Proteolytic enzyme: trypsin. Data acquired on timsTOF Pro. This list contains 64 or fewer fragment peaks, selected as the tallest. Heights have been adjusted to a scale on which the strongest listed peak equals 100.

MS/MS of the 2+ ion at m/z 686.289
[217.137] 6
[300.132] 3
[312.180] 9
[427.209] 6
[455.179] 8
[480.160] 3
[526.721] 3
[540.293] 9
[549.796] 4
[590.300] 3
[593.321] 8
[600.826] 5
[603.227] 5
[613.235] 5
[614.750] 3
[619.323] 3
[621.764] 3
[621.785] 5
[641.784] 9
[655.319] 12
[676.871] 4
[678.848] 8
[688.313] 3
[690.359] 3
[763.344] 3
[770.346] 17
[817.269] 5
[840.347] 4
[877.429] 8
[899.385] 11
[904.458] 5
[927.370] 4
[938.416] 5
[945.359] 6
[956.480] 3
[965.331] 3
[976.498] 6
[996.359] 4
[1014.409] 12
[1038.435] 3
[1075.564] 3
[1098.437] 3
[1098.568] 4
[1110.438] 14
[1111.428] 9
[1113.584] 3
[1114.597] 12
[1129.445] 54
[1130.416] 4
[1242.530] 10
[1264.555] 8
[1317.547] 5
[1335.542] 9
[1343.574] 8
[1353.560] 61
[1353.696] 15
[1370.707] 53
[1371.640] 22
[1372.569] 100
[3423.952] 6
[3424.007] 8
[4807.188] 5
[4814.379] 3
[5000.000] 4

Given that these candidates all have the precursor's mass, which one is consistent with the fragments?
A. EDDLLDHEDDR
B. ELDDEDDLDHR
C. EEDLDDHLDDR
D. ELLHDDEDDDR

Option: B; peptide: ELDDEDDLDHR.

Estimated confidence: confident, 99%
Assignments:
312.180 y2
427.209 y3
455.179 b4-H2O
540.293 y4
621.764 y10++
655.319 y5
770.346 y6
899.385 y7
927.370 b8-H2O
945.359 b8
1014.409 y8
1111.428 y9-H2O
1129.445 y9
1242.530 y10